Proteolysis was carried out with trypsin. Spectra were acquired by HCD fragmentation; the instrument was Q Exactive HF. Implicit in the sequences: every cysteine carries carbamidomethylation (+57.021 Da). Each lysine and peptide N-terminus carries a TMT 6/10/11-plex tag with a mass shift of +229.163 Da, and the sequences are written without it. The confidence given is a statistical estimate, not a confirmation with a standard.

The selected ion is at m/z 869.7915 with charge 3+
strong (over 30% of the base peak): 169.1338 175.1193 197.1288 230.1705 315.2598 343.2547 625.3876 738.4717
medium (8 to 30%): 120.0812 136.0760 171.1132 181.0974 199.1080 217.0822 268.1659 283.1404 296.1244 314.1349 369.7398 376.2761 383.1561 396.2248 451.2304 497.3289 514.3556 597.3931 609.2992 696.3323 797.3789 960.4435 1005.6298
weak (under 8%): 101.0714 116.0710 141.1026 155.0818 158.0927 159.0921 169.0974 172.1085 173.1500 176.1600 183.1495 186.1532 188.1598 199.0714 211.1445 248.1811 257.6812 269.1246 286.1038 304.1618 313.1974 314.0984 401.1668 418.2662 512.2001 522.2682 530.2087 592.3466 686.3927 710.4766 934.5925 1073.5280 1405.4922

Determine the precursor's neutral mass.
2606.353 Da, which is the difference m/z − 1.00728 multiplied by 3.

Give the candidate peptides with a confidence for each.
IPGQLPVAPTDSEIYTSSAFER
Confidence: near certain, 99%

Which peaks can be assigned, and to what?
175.12 [y1] | 304.16 [y2] | 451.23 [y3] | 522.27 [y4] | 609.30 [y5] | 696.33 [y6] | 797.38 [y7] | 960.44 [y8] | 1073.53 [y9] | 343.25 [b1] | 497.33 [b3] | 625.39 [b4] | 738.47 [b5] | 934.59 [b7] | 1005.63 [b8] | 158.09 [y1-NH3] | 315.26 [a1] | 597.39 [a4] | 710.48 [a5] | 141.10 [int(AP-CO)] | 155.08 [int(PG)] | 169.10 [int(AP)] | 169.13 [int(PV-CO)] | 171.11 [int(VA)] | 181.10 [int(PT-H2O)] | 183.15 [int(LP-CO)] | 197.13 [int(PV)] | 199.07 [int(TD-H2O)] | 199.11 [int(PT)] | 211.14 [int(LP)] | 217.08 [int(TD)] | 268.17 [int(PVA)] | 283.14 [int(PGQ)] | 296.12 [int(PTD-H2O)] | 314.13 [int(PTD)] | 396.22 [int(PGQL)] | 401.17 [int(PTDS)] | 530.21 [int(PTDSE)] | 592.35 [int(PGQLPV)] | 101.07 [imm Q] | 120.08 [imm F] | 136.08 [imm Y] | 230.17 [cleaved tag]

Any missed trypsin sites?
None present.

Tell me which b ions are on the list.
b1, b3, b4, b5, b7 and b8.

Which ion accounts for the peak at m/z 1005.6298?
The m/z 1005.6298 peak is b8, meaning the first 8 residues (IPGQLPVA), charge 1+.

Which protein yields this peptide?
Uncharacterized protein (EHUX00137_LOCUS28534, A0A7S3WNI3), residues 47 to 68.